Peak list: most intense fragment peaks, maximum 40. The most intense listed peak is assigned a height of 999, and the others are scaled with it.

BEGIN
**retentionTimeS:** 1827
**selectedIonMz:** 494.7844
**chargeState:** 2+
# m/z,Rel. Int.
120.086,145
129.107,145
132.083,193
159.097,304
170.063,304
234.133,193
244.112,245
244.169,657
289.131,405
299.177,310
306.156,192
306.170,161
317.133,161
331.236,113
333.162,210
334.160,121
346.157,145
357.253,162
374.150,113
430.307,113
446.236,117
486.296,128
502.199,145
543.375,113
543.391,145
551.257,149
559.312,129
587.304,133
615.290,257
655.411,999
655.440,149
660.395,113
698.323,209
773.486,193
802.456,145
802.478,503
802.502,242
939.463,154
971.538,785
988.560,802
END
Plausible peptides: {"WFGQLLPK": "98%"}
Mods: none
Precursor mass error: +0.1 ppm
Bonds covered: 4 of 7
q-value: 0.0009
Residues the ladder does not order: G3-L5, P7-K8
Assignments:
m/z 244.169: y2+
m/z 299.177: internal-GQL
m/z 306.156: a2+
m/z 334.160: b2+
m/z 357.253: y3+
m/z 502.199: b4-NH3+
m/z 615.290: b5-NH3+
m/z 655.411: y6+
m/z 802.478: y7+

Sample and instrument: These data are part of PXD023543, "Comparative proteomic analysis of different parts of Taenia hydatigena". Sample organism: Taenia hydatigena. The proteins had been digested by trypsin. The peptides were measured on TripleTOF 5600.